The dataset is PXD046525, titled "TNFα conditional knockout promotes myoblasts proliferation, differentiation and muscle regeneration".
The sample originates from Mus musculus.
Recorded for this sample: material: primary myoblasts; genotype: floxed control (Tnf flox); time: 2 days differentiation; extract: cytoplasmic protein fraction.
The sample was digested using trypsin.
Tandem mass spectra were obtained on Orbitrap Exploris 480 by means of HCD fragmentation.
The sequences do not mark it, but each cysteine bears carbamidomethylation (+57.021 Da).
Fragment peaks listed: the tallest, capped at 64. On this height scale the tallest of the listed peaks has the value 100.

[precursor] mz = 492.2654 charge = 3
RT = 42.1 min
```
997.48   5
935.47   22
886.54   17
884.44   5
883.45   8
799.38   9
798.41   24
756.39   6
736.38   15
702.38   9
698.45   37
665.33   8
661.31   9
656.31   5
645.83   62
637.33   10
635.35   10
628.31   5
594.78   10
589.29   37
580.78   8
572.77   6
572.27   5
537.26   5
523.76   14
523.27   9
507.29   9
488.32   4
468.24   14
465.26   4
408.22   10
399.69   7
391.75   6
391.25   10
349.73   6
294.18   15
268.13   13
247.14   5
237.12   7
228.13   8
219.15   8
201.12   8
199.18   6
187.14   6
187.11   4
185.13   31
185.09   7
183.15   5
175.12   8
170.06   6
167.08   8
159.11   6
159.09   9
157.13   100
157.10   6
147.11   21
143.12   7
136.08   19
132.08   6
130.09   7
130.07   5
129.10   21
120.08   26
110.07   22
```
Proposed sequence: ALLNQHYQVNFK
Conf.: 0.99
PTMs: none
Chemical formula: C68H103N19O18
Monoisotopic mass: 1473.7728 Da
Precursor error: +1.0 ppm
Explained intensity: 60%
Bond coverage: 10 of 11
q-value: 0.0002
Protein match: Bifunctional glutamate/proline--tRNA ligase (Eprs1, Q8CGC7)
Location: 218-229
Taxon: Mus musculus
Precursor neutral mass: 1473.774 Da
Order not shown by the fragments: N4-Q5
Fragment matches:
ion	m/z
immonium H	110.07
immonium F	120.08
y1-H2O	129.10
y1-NH3	130.09
immonium Y	136.08
y1	147.11
a2	157.13
b2	185.13
LN internal	228.13
y2	294.18
y3	408.22
y7++	468.24
y4	507.29
y8-NH3++	523.76
y9-NH3++	580.78
y9++	589.29
y5	635.35
y10-NH3++	637.33
y10++	645.83
y11++	702.38
y6	798.41
y7	935.47